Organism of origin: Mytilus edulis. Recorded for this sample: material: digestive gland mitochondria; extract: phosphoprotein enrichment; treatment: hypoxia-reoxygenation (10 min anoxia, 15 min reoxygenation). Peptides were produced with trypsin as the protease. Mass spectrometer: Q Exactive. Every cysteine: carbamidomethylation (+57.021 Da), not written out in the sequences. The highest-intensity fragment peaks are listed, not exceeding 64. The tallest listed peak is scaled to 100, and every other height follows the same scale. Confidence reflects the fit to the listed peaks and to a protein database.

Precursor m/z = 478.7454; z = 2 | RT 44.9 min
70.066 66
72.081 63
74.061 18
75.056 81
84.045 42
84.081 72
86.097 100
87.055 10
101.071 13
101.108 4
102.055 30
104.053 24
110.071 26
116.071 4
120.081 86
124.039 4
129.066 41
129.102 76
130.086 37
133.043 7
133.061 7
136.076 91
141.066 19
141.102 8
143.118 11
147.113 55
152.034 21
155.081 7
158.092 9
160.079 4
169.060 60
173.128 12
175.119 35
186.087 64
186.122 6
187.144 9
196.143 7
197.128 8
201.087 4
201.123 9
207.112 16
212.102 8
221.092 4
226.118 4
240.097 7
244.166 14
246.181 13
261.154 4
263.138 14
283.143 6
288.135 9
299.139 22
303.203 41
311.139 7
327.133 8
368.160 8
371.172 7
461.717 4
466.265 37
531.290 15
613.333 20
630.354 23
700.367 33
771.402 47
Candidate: GQASFYGVK, probability 0.99
Modifications: none; Formula: C44H65N11O13; Precursor mass error: -0.1 ppm; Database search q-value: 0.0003; Protein: BTB domain-containing protein (MEDL_69109, A0A8S3VSS4); Taxon: Mytilus edulis; Neutral mass: 955.476 Da; Order not fixed by the main ion series: G1-Q2
Peaks accounted for:
mz,ion
72.081,immonium V
84.045,immonium Q-NH3
84.081,immonium K-NH3
101.071,immonium Q
101.108,immonium K
120.081,immonium F
129.102,y1-H2O
130.086,y1-NH3
136.076,immonium Y
147.113,y1
158.092,a2
169.060,b2-NH3
186.087,b2
221.092,YG internal
240.097,b3-NH3
246.181,y2
283.143,FY-CO internal
303.203,y3
311.139,FY internal
327.133,b4-NH3
368.160,FYG internal
466.265,y4
613.333,y5
700.367,y6
771.402,y7